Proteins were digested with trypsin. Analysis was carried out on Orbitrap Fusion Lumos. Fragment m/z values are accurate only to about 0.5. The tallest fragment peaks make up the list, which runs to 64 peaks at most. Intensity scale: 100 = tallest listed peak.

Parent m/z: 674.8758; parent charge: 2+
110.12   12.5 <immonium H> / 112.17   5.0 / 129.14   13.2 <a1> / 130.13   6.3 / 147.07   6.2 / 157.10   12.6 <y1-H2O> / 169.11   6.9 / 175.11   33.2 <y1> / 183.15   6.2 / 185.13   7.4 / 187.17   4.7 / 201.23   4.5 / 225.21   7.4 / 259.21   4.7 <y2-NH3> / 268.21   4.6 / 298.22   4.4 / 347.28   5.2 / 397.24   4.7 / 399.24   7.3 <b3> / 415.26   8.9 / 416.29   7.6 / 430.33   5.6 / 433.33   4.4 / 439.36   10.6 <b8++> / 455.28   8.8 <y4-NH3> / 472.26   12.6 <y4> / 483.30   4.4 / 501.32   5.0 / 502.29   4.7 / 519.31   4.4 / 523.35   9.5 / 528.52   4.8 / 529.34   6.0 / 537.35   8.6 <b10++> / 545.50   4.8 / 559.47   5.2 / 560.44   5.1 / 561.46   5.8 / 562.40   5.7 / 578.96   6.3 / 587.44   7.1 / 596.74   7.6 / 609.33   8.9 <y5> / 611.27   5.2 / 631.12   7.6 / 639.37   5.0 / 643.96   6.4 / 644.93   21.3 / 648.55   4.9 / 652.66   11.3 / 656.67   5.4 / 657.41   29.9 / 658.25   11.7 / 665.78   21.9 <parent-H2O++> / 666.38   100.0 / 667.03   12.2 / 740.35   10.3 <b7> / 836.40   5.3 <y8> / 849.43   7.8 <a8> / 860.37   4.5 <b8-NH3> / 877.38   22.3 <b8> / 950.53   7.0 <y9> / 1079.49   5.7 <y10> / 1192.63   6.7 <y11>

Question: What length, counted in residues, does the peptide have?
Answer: 12 residues.

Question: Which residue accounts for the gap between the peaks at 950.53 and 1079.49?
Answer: Measured gap 128.96 versus residue mass 129.04: a match to glutamate (E).

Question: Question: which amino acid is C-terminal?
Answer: Arginine [R].

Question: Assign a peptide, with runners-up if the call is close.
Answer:
- RIENGGLHPVTR, 0.99

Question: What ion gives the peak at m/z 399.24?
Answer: You are looking at b3 at m/z 399.24, which corresponds to the first 3 residues (RIE), charge 1+.

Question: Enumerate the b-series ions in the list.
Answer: b3, b7, b8 and b10.

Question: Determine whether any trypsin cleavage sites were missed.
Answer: Cleavage did not occur after R1; the total is 1.